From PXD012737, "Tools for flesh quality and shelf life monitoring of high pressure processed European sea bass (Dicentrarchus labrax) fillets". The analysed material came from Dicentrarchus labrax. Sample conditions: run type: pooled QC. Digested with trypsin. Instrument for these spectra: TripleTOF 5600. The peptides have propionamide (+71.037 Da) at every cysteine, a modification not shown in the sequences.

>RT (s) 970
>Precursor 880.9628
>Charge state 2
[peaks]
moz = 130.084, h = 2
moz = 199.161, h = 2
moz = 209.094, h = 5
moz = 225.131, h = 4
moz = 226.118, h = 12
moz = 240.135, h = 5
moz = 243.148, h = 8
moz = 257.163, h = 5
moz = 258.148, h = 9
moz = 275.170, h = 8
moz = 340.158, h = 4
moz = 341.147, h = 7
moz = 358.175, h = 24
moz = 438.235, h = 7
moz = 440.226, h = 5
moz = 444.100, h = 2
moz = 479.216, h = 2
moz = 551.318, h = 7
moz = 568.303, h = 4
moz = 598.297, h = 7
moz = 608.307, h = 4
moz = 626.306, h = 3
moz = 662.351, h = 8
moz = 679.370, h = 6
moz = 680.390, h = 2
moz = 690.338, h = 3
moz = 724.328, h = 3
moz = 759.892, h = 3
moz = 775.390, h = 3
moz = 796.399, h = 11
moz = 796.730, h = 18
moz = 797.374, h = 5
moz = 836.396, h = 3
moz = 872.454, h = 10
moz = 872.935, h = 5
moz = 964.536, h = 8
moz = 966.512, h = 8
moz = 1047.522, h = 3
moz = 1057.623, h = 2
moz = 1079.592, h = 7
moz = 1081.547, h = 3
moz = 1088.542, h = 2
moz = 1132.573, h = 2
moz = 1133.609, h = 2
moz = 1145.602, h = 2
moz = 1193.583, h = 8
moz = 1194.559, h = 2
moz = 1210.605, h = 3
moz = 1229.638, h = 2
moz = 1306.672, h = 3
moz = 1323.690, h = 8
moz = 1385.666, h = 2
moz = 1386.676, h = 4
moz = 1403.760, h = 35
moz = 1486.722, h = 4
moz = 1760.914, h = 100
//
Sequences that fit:
1) NKDPLNDSVVQLYQK (99%)
Precursor error: +0.3 ppm
Share of listed intensity explained: 71%
Bond coverage: 9 of 14
Neutral mass: 1759.911 Da
Stretches of unproven order: N1-K2, P4-L5, S8-V10, Q14-K15
Assignments:
mz,ion
275.170,y2
438.235,y3
551.318,y4
679.370,y5
964.536,y8
1079.592,y9
1403.760,y12
759.892,y13^2+
243.148,b2
358.175,b3
568.303,b5
797.374,b7
1210.605,b11
1323.690,b12
662.351,b12^2+
257.163,y2-H2O
258.148,y2-NH3
225.131,b2-H2O
226.118,b2-NH3
340.158,b3-H2O
341.147,b3-NH3
1193.583,b11-NH3
1306.672,b12-NH3
872.454,parent-NH3^2+
1760.914,parent